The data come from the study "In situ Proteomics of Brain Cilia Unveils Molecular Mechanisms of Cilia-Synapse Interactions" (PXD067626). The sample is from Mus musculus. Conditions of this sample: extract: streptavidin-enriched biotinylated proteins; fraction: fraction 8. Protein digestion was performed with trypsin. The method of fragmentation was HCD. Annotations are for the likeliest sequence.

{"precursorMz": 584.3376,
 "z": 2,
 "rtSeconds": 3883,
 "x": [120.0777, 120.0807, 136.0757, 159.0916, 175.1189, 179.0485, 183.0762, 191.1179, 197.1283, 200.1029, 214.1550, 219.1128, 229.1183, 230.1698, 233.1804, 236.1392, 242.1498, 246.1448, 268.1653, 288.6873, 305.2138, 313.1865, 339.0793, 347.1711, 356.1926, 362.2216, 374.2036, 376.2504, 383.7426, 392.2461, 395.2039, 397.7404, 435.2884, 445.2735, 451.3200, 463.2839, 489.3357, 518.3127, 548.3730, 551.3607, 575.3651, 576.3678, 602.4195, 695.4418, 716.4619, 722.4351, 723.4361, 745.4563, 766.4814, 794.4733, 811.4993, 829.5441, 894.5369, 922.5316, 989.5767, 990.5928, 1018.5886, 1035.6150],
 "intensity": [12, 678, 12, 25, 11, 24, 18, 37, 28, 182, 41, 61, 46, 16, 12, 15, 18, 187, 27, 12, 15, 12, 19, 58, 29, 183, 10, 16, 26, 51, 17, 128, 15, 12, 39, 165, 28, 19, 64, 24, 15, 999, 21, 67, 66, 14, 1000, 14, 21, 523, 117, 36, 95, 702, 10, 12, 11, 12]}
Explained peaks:
120.0807,F immonium
191.1179,int FA-CO
200.1029,int AQ
214.1550,int QL-CO
219.1128,int FA
229.1183,y2-NH3
242.1498,int QL
246.1448,y2
305.2138,intact tag
313.1865,int AQL
347.1711,int FAQ
356.1926,y3-H2O
374.2036,y3
392.2461,b1
435.2884,a2
445.2735,b2-H2O
463.2839,b2
548.3730,a3
576.3678,b3
695.4418,a4
723.4361,b4
766.4814,a5
794.4733,b5
894.5369,a6
922.5316,b6
1018.5886,b7-NH3
1035.6150,b7
Best candidate: (+304.21)-SALFAQLN
Estimated confidence: 50%
Competing matches: (+304.21)-SALFAQIN 50%